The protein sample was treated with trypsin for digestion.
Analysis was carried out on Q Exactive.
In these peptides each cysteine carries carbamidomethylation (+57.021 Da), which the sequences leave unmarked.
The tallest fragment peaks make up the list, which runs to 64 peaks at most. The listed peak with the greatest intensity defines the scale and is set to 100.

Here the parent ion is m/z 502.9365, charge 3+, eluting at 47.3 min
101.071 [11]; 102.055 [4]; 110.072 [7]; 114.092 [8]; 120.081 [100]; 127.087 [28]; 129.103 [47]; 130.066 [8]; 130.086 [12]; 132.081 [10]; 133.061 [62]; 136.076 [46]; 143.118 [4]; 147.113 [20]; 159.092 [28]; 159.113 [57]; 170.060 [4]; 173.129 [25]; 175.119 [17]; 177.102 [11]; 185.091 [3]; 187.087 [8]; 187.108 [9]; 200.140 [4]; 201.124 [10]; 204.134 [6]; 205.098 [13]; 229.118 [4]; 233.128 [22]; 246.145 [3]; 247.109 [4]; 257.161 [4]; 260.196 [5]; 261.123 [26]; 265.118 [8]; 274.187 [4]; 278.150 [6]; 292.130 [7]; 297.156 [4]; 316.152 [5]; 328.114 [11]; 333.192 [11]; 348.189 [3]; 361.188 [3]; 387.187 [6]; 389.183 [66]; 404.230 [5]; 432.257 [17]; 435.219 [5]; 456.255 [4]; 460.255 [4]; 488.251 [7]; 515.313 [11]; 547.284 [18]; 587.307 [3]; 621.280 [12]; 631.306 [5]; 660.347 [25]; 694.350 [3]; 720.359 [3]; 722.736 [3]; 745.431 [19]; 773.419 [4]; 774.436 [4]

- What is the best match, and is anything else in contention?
  RGEIFGLIGESGSGK
Confidence: near certain, 99%

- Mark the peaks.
  102.055 immonium E, 120.081 immonium F, 129.103 y1-H2O, 130.086 y1-NH3, 147.113 y1, 187.108 y2-NH3, 204.134 y2, 348.189 y4, 387.187 int(IGES), 435.219 y5, 456.255 b4, 621.280 y7, 660.347 b6, 745.431 a7, 773.419 b7

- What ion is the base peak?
  The peak at m/z 120.081 is immonium F: the immonium ion of phenylalanine.

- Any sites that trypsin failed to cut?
  Cleavage was missed after R1, for a total of 1.

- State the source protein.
  ABC transporter ATP-binding protein (FUT82_05575, A0AAE6ISG5, Treponema phagedenis), residues 59 to 73; the same sequence is also encoded elsewhere (other genes: 2).

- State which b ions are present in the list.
  b4, b6 and b7.